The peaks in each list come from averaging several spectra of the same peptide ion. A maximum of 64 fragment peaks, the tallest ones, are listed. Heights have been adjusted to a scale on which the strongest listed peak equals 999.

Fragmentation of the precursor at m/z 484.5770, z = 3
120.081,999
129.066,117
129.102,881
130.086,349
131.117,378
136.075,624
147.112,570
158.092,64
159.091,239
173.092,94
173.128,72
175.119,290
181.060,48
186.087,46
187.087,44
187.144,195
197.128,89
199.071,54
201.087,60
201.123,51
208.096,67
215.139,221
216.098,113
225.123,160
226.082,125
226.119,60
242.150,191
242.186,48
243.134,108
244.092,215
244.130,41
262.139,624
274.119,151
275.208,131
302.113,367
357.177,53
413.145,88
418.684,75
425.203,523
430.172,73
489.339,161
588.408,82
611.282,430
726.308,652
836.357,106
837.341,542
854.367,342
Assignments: y1+ +K = 147.11, y2+ +D = 262.14, y3+ +Y = 425.20, y4+ +W = 611.28, y5+ +D = 726.31, y6+ +Q = 854.37, b2+ +LE = 243.13, b3+ +N = 357.18, y1-H2O+ = 129.10, y1-NH3+ = 130.09, y2-H2O+ = 244.13, y6-H2O+ = 836.36, y6-NH3+ = 837.34, y6-H2O++ = 418.68, b2-H2O+ = 225.12, a2+ = 215.14, internal EN-CO = 216.10, internal EN-H2O = 226.08, internal IQ = 242.15, internal KI = 242.19, internal EN = 244.09, internal DW-CO = 274.12, internal DW = 302.11, internal QDW = 430.17, imm. Y = 136.08, imm. W = 159.09
Leading candidate: LENKIQDWYDK, probability 0.99
Formula: C66H98N16O21; Intensity explained: 71%; Protein's organism: Homo sapiens

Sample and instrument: Sample: Homo sapiens. Fragmentation mode: HCD.